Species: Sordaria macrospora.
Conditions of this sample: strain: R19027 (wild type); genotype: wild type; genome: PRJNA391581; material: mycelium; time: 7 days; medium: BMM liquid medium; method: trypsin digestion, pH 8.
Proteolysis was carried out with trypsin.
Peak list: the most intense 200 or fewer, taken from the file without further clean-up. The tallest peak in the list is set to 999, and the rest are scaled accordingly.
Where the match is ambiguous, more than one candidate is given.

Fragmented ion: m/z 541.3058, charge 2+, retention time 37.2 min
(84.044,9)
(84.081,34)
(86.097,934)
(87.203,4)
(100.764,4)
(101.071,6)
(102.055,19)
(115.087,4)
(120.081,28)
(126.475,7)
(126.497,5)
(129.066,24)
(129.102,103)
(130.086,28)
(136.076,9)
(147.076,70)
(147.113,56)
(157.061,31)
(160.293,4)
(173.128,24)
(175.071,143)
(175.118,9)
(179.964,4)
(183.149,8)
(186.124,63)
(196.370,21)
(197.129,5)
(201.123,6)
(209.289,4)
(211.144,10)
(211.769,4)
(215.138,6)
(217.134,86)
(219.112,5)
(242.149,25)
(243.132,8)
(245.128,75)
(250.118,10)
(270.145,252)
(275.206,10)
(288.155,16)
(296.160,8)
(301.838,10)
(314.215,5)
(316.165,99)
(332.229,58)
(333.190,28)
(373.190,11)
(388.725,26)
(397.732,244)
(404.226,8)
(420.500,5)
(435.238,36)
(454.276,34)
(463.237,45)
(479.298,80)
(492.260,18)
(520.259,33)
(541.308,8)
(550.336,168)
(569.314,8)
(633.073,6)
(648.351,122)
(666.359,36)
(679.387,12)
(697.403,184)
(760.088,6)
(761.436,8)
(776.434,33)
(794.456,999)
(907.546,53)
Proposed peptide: SSLPFAFGKK
How sure: near certain
Not ruled out: none
Molecular formula: C52H80N12O13; Precursor mass error: +0.2 ppm; Matched intensity: 91%; Backbone bonds with an ion: 8 of 9; Taxon: Sordaria macrospora; Observed mass: 1080.597 Da
Matched peaks: 84.081 imm K-NH3, 86.097 imm L/I, 120.081 imm F, 129.102 y1-H2O, 130.086 y1-NH3, 147.076 a2, 147.113 y1, 157.061 b2-H2O, 173.128 int. SL-CO, 175.071 b2, 183.149 int. LP-CO, 186.124 int. GK, 201.123 int. SL, 211.144 int. LP, 217.134 int. PF-CO, 219.112 int. FA, 245.128 int. PF, 270.145 b3-H2O, 275.206 y2, 288.155 b3, 316.165 int. PFA, 332.229 y3, 333.190 int. FGK, 397.732 y7^2+, 454.276 y8^2+, 463.237 int. PFAF, 479.298 y4, 520.259 int. PFAFG, 541.308 precursor^2+, 550.336 y5, 648.351 int. PFAFGK, 697.403 y6, 794.456 y7, 907.546 y8